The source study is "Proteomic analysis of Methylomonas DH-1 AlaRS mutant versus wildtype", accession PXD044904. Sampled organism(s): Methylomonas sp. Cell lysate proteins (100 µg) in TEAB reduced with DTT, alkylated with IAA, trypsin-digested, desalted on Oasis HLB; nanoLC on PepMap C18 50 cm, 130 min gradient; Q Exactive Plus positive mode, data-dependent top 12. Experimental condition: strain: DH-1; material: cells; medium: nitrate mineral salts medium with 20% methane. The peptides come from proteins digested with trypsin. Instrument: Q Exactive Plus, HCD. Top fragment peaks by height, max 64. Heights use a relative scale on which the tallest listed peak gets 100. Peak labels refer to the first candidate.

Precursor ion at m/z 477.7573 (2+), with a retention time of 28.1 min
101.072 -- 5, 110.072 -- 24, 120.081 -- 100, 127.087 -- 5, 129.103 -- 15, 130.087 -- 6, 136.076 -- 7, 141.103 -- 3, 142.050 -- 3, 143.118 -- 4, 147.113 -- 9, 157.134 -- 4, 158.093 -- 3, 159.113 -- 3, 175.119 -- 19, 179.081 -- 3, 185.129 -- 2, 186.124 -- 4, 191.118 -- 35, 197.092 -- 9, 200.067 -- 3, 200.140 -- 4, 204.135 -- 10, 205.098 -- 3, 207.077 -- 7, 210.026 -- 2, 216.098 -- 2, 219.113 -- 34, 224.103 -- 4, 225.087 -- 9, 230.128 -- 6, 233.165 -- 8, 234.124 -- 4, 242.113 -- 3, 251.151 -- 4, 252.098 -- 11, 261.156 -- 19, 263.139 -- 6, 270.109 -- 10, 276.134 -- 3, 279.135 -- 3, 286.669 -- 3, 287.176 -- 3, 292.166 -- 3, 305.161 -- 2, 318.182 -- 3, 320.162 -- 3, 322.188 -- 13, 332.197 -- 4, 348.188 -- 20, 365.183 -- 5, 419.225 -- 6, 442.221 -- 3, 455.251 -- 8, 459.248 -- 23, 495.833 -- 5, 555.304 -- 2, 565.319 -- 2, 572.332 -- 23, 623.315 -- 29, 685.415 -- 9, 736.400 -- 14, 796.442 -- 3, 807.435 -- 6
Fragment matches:
immonium F 120.08
a2 191.12
b2 219.11
y7 623.32
y4 348.19
y3 261.16
y1-H2O 129.10
y8 736.40
y2 204.14
y1 147.11
y5 419.23
y9 807.44
y1-NH3 130.09
y2-H2O 186.12
internal AL-CO 157.13
b3 332.20
internal LFG 318.18
internal FG 205.10
internal FGA 276.13
internal AL 185.13
internal GAS 216.10
Proposed sequence: FALFGASGGK
How sure: 0.99
Bond coverage: 8 of 9; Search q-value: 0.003; Peptide ends: one end was not made by the enzyme